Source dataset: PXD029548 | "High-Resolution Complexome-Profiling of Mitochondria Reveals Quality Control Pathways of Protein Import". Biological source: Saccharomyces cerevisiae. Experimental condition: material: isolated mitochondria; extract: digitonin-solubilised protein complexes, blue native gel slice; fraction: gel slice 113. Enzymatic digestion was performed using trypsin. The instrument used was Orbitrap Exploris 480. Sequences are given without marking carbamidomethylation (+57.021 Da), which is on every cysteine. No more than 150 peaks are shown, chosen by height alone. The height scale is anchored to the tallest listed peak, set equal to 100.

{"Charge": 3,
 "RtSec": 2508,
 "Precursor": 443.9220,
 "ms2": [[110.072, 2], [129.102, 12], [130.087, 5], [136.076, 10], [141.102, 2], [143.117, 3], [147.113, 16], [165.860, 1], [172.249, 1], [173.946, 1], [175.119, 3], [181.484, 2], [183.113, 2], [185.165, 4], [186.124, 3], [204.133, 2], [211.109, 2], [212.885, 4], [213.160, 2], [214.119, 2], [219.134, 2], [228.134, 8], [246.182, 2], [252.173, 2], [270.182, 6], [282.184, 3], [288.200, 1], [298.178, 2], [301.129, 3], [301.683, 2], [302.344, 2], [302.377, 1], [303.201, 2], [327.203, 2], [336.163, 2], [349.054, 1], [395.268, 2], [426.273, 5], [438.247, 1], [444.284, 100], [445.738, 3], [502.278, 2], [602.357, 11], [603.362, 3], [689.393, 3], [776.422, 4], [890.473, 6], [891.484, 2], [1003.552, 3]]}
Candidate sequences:
  LNVINSSPTTKR (0.99)
Formula: C56H100N18O19
Calculated monoisotopic mass: 1328.7412 Da
Explained intensity: 21%
Identified fragments: y5 = 602.357 | b2 = 228.134 | y8 = 890.473 | y7 = 776.422 | y6 = 689.393 | y9 = 1003.552 | y1 = 175.119 | y8(2+) = 445.738 | y5 iso1 = 603.362 | y9(2+) = 502.278 | y8 iso1 = 891.484 | b3 = 327.203 | b2-17 = 211.109 | y5(2+) = 301.683 | prec-17(3+) = 438.247